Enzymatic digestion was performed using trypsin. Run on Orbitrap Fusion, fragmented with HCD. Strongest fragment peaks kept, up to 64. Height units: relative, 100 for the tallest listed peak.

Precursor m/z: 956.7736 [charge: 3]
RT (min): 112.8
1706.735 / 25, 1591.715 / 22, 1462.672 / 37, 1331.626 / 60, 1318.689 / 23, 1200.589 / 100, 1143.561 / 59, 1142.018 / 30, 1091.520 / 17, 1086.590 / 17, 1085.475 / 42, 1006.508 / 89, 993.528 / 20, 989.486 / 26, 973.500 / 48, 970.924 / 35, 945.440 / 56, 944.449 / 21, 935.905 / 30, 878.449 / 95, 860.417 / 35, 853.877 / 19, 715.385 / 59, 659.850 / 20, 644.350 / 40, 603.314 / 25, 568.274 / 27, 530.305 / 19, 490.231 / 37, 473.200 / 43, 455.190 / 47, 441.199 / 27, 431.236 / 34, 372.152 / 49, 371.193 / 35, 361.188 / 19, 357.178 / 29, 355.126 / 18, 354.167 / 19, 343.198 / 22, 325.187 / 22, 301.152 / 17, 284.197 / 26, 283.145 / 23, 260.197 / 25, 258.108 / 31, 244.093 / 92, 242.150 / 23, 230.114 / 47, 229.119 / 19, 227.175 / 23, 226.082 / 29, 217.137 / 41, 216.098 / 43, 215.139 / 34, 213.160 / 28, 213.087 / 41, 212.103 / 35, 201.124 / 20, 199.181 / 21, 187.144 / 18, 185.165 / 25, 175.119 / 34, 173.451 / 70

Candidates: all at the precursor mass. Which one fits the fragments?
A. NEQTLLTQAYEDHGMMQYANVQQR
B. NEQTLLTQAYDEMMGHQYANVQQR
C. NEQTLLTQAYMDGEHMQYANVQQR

It is B, NEQTLLTQAYDEMMGHQYANVQQR.

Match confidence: confident
Assigned peaks: 175.119 y1; 187.144 int TL-CO; 199.181 int LL-CO; 212.103 int QT-H2O; 215.139 int TL; 216.098 a2; 226.082 b2-H2O; 227.175 int LL; 230.114 int QT; 244.093 b2; 258.108 int EQ; 301.152 int TQA; 325.187 int QTL-H2O; 343.198 int QTL; 355.126 b3-NH3; 372.152 b3; 431.236 y3; 455.190 b4-H2O; 473.200 b4; 530.305 y4; 568.274 b5-H2O; 644.350 y5; 715.385 y6; 853.877 y14++; 878.449 y7; 970.924 y16++; 989.486 y8-NH3; 1006.508 y8; 1085.475 y18++; 1142.018 y19++; 1143.561 y9; 1200.589 y10; 1331.626 y11; 1462.672 y12; 1591.715 y13; 1706.735 y14